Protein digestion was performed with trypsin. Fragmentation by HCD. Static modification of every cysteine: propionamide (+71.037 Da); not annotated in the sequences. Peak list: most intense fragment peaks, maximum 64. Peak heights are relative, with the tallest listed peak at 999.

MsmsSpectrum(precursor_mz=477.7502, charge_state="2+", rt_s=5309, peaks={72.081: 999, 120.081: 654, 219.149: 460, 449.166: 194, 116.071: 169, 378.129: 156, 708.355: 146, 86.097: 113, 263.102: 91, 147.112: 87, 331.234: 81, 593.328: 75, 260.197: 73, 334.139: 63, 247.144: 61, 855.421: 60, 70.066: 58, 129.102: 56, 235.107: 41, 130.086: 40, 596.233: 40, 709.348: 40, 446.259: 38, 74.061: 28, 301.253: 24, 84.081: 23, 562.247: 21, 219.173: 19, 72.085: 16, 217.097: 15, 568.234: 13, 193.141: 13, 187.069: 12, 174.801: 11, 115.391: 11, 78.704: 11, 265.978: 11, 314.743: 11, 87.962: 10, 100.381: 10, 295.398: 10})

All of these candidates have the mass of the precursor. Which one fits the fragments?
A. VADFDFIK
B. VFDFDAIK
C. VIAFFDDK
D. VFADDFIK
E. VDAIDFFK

The answer is VFDFDAIK, option B.

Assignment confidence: confident, 99%
Peak identities:
y1+	147.112
y2+	260.197
y3+	331.234
y4+	446.259
y5+	593.328
y6+	708.355
y7+	855.421
b2+	247.144
y1-H2O+	129.102
y1-NH3+	130.086
a2+	219.149
internal-DA	187.069
internal-FD-CO	235.107
internal-FD	263.102
internal-FDA	334.139
internal-DFD	378.129
internal-DFDA	449.166
immonium V	72.081
immonium K-NH3	84.081
immonium L/I	86.097
immonium F	120.081